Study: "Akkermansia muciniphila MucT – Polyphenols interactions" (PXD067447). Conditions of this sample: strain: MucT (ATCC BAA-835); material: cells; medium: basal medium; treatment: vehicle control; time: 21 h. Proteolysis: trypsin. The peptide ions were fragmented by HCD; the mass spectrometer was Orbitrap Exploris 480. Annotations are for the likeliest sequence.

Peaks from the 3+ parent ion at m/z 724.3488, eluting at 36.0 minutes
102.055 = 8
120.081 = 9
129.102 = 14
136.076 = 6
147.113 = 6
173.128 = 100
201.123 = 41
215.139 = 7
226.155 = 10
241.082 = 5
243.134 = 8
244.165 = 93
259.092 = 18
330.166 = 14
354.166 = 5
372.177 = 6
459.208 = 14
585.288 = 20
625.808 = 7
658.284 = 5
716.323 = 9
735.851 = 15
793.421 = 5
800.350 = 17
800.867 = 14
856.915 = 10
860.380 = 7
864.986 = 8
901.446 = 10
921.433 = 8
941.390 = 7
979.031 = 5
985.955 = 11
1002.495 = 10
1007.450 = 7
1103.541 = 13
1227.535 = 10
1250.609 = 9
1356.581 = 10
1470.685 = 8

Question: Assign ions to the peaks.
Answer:
  102.055 imm. E
  120.081 imm. F
  129.102 y1-H2O
  136.076 imm. Y
  147.113 y1
  173.128 a2
  201.123 b2
  215.139 internal-LE-CO
  226.155 y2-H2O
  241.082 internal-EE-H2O
  243.134 internal-LE
  244.165 y2
  259.092 internal-EE
  330.166 b3
  354.166 internal-LEE-H2O
  372.177 internal-LEE
  459.208 b4
  585.288 y5
  625.808 y11^2+
  716.323 y6
  735.851 y13^2+
  856.915 y15^2+
  901.446 y8
  985.955 y17^2+
  1002.495 y9
  1103.541 y10
  1250.609 y11
  1470.685 y13

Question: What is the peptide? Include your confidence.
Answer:
* SLEEIEGYFTTGKMPEDPK [0.99]

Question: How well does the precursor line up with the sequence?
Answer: The theoretical m/z is 724.3453, which gives an error of +4.9 ppm.